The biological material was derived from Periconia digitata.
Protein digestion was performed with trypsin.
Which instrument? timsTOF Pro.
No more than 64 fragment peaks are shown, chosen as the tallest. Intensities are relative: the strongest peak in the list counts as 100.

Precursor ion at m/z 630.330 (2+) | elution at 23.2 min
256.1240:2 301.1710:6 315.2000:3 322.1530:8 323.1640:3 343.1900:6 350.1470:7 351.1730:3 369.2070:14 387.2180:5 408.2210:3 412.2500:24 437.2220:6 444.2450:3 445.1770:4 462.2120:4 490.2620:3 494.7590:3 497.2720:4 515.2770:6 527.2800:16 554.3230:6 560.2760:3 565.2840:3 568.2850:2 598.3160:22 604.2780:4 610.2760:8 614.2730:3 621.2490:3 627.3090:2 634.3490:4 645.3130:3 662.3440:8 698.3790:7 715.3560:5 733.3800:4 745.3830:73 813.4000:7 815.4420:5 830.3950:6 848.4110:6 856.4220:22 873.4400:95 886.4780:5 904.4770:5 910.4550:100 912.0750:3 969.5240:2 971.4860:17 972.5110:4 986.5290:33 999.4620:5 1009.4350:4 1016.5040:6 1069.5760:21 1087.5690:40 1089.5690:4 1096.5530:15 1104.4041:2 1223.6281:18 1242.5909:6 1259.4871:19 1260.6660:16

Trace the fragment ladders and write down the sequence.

Precursor: m/z 630.330; charge: 2+; neutral mass: 1258.645 Da.

Beginning at water plus a proton (19.018), read the y ions from the C-terminus:
y? 315.2000: +296.1822 = residues left unassigned
y? 412.2500: +97.0500 = P
y? 527.2800: +115.0300 = D
y? 598.3160: +71.0360 = A
y? 745.3830: +147.0670 = F
y? 873.4400: +128.0570 = Q
y? 986.5290: +113.0890 = L/I
y? 1087.5690: +101.0400 = T
Going from the last y ion to the whole peptide (MH+): 172.08 = a gap that fits A + T (order open)

For the b series, read from the N-terminus and start from a proton (1.007):
b? 387.2180: +386.2107 = residues left unassigned
b? 515.2770: +128.0590 = Q
b? 662.3440: +147.0670 = F
b? 733.3800: +71.0360 = A
b? 848.4110: +115.0310 = D
b? 1016.5040: +168.0930 = a gap that fits A + P (order open)
Spacing between the final b ion and MH+ minus water: 225.14 = a gap that fits K + P (order open)

Joining the ladders at b 1016.5040 and y 315.2000: 71.04 = A

These steps get as far as <gap 172.08>TLQFADPA<gap 225.14>, leaving the gaps open. Mass does not tell L from I, so L stands for either.

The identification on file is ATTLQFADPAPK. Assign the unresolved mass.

Gap 172.08 -> AT (172.085)
Gap 225.14 -> PK (225.148)
Its calculated mass is 1258.656 Da, and the precursor gives 1258.645.

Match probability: 99%
Peak identities:
315.2000: y3
412.2500: y4
527.2800: y5
598.3160: y6
745.3830: y7
873.4400: y8
437.2220: y8++
986.5290: y9
1087.5690: y10
387.2180: b4
515.2770: b5
662.3440: b6
733.3800: b7
848.4110: b8
1016.5040: b10
856.4220: y8-NH3
1069.5760: y10-H2O
256.1240: b3-H2O
369.2070: b4-H2O
497.2720: b5-H2O
645.3130: b6-NH3
830.3950: b8-H2O
999.4620: b10-NH3
634.3490: a6
444.2450: internal-TTLQ
490.2620: internal-TLQF